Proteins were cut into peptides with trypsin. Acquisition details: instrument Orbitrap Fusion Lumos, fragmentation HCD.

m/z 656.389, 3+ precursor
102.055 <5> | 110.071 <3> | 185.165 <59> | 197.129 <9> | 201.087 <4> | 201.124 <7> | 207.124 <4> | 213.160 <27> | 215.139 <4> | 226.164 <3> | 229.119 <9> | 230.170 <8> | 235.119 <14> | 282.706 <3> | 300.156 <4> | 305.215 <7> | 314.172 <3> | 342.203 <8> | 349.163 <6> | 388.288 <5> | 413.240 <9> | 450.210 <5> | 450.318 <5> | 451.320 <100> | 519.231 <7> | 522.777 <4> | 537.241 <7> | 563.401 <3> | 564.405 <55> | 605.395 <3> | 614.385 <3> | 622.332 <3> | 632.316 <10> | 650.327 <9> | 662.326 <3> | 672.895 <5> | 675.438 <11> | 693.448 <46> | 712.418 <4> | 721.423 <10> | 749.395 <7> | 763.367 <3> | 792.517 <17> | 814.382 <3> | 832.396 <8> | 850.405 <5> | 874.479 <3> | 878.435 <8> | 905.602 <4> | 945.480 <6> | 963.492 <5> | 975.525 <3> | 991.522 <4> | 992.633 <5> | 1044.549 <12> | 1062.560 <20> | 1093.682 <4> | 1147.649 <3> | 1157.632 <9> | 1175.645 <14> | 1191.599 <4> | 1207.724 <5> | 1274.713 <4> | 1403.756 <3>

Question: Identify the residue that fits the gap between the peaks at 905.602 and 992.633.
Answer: Observed difference: 87.031. Matching residue: serine (S). Residue mass: 87.032.

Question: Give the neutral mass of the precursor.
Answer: 1966.145 Da, i.e. (m/z − 1.00728) × 3.

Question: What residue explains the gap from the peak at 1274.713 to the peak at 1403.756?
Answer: A residue mass of 129.043, that of glutamate (E), matches the observed gap of 129.043.

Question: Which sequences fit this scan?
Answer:
#1 LVEALPHNTSLVELK[+304.2071] (confidence 0.99)

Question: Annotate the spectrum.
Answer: 451.32 is y(1), 226.16 is y(1)²⁺, 564.41 is y(2), 282.71 is y(2)²⁺, 693.45 is y(3), 792.52 is y(4), 905.60 is y(5), 992.63 is y(6), 1093.68 is y(7), 1207.72 is y(8), 672.90 is y(9)²⁺, 721.42 is y(10)²⁺, 213.16 is b(2), 342.20 is b(3), 413.24 is b(4), 874.48 is b(8), 975.53 is b(9), 1062.56 is b(10), 1175.65 is b(11), 1274.71 is b(12), 1403.76 is b(13), 675.44 is y(3)-H2O, 712.42 is y(10)-H2O²⁺, 1044.55 is b(10)-H2O, 522.78 is b(10)-H2O²⁺, 1157.63 is b(11)-H2O, 185.17 is a(2), 1147.65 is a(11), 201.09 is internal EA, 201.12 is internal SL, 207.12 is internal PH-CO, 229.12 is internal VE, 235.12 is internal PH, 300.16 is internal VEA, 314.17 is internal EAL, 349.16 is internal PHN, 450.21 is internal PHNT, 537.24 is internal PHNTS, 650.33 is internal PHNTSL, 102.06 is immonium E, 110.07 is immonium H, 305.22 is cleaved tag

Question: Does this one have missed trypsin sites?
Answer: None were missed.